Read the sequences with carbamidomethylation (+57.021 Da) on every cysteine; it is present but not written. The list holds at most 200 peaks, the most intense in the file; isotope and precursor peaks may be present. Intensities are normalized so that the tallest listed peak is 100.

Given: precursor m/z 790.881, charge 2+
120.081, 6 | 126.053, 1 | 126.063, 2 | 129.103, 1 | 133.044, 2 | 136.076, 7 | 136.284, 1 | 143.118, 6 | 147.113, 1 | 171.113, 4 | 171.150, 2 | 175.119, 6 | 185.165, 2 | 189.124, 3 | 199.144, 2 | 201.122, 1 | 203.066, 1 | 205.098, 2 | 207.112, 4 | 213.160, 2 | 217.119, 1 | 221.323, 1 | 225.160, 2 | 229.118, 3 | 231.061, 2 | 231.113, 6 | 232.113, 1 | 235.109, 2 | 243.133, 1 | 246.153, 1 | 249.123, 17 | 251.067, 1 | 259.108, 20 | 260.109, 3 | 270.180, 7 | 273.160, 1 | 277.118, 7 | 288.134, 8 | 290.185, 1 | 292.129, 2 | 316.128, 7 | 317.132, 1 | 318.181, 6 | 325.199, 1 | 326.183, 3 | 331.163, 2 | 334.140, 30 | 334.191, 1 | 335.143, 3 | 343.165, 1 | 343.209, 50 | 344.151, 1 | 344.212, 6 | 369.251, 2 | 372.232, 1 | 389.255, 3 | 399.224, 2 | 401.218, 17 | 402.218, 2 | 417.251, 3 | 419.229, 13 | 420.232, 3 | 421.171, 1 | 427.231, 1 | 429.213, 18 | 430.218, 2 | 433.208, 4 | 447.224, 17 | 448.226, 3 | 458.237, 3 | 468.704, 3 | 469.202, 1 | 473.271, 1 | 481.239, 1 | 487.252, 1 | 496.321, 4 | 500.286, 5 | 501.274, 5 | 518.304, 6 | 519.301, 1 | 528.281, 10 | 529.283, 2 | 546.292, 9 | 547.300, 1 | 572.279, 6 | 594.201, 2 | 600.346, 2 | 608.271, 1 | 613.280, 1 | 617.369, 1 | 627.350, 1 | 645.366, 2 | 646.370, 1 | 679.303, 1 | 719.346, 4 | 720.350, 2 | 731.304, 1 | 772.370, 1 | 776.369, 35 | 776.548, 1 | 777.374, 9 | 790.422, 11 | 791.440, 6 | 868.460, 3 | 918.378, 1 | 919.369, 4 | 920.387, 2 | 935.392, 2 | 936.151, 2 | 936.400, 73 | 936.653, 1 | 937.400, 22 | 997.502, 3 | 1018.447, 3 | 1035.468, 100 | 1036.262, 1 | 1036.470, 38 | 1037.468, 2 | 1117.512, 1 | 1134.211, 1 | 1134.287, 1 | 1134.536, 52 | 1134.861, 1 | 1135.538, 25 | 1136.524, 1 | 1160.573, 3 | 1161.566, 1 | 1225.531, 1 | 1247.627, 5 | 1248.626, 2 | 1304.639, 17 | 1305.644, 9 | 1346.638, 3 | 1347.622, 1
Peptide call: EFGLVVCGFNDPAR
Estimated probability: 99%
Other contenders: none in contention
Modifications: only the fixed ones; Theoretical neutral mass: 1579.7453 Da; Bonds covered: 12 of 13; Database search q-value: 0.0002; Protein match: DNA, SC012 (AO090012000067, Q2UDR2); Location: 65-78; Protein's organism: Aspergillus oryzae; Precursor neutral mass: 1579.747 Da; Residues whose order the peaks leave open: E1-F2
Ion assignments: immonium F at 120.081, immonium C(cam) at 133.044, GL-CO internal at 143.118, GL internal at 171.113, VV-CO internal at 171.150, y1 at 175.119, LV-CO internal at 185.165, VV internal at 199.144, FG internal at 205.098, LV internal at 213.160, VC-CO internal at 232.113, y2 at 246.153, a2 at 249.123, b2-H2O at 259.108, VC internal at 260.109, GLV internal at 270.180, b2 at 277.118, b3-H2O at 316.128, b3-H2O 13C at 317.132, FGL internal at 318.181, y3-H2O at 325.199, y3-NH3 at 326.183, b3 at 334.140, b3 13C at 335.143, y3 at 343.209, y3 13C at 344.212, GLVV internal at 369.251, FGLV internal at 417.251, a4 at 419.229, a4 13C at 420.232, b4-H2O at 429.213, b4-H2O 13C at 430.218, b4 at 447.224, b4 13C at 448.226, y4 at 458.237, y8++ at 468.704, y8++ 13C at 469.202, b5-H2O at 528.281, b5-H2O 13C at 529.283, b5 at 546.292, b5 13C at 547.300, y5 at 572.279, a6 at 617.369, b6-H2O at 627.350, b6 at 645.366, b6 13C at 646.370, y6 at 719.346, y6 13C at 720.350, y7 at 776.369, y7 13C at 777.374, y8-NH3 at 919.369, y8 at 936.400, y8 13C at 937.400, y9-NH3 at 1018.447, y9 at 1035.468, y9 13C at 1036.470, y9 13C2 at 1037.468, y10-NH3 at 1117.512, y10 at 1134.536, y10 13C at 1135.538, y11 at 1247.627, y11 13C at 1248.626, y12 at 1304.639, y12 13C at 1305.644
Probably co-isolated: YAGEYEFQADLFK [z=2] - y1 at 147.113, b2 at 235.109, b3 at 292.129, b4 at 421.171, y7 at 868.460, y8 at 997.502

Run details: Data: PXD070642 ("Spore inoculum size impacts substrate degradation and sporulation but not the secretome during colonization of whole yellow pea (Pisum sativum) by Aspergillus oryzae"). Species in the dataset: Lathyrus oleraceus and Aspergillus oryzae RIB40. Aqueous extracts of colonized peas; SDC lysis, TCEP/CAA reduction-alkylation, Lys-C/trypsin digestion, C18 cleanup; nanoLC C18 85 min gradient, Orbitrap Exploris 480 DDA HCD, technical triplicates. Conditions of this sample: material: aqueous extract of colonized pea; time: 7 days; medium: whole yellow pea (solid-state fermentation). The peptides result from digestion with trypsin. Instrument: Orbitrap Exploris 480.